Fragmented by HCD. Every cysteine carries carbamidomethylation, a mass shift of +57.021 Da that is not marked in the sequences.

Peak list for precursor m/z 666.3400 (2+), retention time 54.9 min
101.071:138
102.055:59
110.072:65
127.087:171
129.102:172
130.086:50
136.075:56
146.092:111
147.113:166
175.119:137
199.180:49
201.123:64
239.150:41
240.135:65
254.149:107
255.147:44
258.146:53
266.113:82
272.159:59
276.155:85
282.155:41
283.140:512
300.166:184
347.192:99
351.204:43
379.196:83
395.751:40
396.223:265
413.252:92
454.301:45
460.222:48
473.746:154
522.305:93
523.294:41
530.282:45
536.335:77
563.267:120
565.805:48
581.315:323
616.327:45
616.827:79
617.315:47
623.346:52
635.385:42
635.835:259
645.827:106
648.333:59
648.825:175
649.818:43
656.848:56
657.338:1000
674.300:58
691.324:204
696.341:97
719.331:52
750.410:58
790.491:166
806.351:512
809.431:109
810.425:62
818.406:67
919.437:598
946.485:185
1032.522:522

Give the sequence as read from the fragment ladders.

From precursor m/z 666.3400 and charge 2+, the neutral mass comes to 1330.665 Da.

y ladder (C-terminus first), start = water + proton (19.018):
y1 147.113: +128.095 = K
y2 276.155: +129.042 = E
y3 347.192: +71.037 = A
y5 563.267: +216.075 = maybe D + T, or E + S; order not shown
y6 691.324: +128.057 = Q
y7 806.351: +115.027 = D
y8 919.437: +113.086 = L/I
y9 1032.522: +113.085 = L/I
MH+ minus the last y ion: 299.15 = maybe L/I + W; order not shown

b series read N-terminus first; origin at a proton (1.007):
b2 300.166: +299.159 = maybe L/I + W; order not shown
b3 413.252: +113.086 = L/I

These singly charged ions give only part of the sequence: <gap 299.159>LLDQ<gap 216.075>AEK. Any L could be I.

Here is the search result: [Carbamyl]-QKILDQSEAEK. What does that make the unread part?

299.159 = [Carbamyl]-QK (calculated 299.159)
216.075 = SE (calculated 216.075)
Its calculated mass is 1330.673 Da, and the precursor gives 1330.665.

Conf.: 0.85
Peak labels:
mz,ion
147.11,y(1)
276.16,y(2)
347.19,y(3)
563.27,y(5)
691.32,y(6)
806.35,y(7)
919.44,y(8)
460.22,y(8)(2+)
1032.52,y(9)
300.17,b(2)
413.25,b(3)
129.10,y(1)-H2O
130.09,y(1)-NH3
258.15,y(2)-H2O
674.30,y(6)-NH3
282.16,b(2)-H2O
283.14,b(2)-NH3
396.22,b(3)-NH3
623.35,b(5)-H2O
657.34,precursor-H2O(2+)
101.07,Q immonium
102.06,E immonium